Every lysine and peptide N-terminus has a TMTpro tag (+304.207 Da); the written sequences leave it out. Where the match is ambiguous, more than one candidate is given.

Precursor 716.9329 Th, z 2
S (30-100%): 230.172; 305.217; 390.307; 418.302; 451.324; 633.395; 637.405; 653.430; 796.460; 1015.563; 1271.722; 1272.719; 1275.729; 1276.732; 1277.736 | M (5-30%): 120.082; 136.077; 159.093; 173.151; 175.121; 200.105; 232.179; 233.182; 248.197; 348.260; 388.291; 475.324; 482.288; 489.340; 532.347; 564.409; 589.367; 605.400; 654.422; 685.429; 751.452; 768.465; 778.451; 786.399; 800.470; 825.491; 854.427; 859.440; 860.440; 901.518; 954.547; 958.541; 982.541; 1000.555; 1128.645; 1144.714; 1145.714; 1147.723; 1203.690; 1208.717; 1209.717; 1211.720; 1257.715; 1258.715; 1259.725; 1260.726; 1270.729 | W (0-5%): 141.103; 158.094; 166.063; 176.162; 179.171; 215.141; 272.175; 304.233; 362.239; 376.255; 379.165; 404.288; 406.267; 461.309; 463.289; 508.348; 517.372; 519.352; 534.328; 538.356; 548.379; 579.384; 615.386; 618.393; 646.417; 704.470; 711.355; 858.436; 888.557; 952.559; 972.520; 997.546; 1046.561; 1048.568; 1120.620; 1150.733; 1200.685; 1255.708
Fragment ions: y1 +K = 451.324; y2 +W = 637.405; y3 +Y = 800.470; y4 +T = 901.518; y5 +G = 958.541; y6 +G = 1015.563; b1 +I = 418.302; b2 +G = 475.324; b3 +G = 532.347; b4 +T = 633.395; b5 +Y = 796.460; b6 +W = 982.541; y6-H2O = 997.546; b4-H2O = 615.386; b5-H2O = 778.451; a1 = 390.307; a4 = 605.400; a5 = 768.465; a6 = 954.547; internal GGTY = 379.165; imm Y = 136.077; imm W = 159.093; cleaved tag = 305.217
First choice: IGGTYWK
Confidence in the match: high
Modifications: only the fixed ones
Calculated monoisotopic mass: 1431.8371 Da
Intensity explained: 43%
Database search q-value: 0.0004
Protein's organism: Mus musculus
Observed mass: 1431.851 Da
Order not shown by the fragments: none

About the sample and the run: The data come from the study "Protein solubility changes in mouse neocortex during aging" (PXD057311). The sample originates from Mus musculus. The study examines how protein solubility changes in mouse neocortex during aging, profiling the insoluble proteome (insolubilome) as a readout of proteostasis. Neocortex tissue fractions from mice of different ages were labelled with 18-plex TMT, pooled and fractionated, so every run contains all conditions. Conditions of this sample: run type: fraction series; material: neocortex; fraction: basic pH fraction 30. Protease for the digest: trypsin. Spectra were acquired by HCD fragmentation; the instrument was Orbitrap Exploris 480.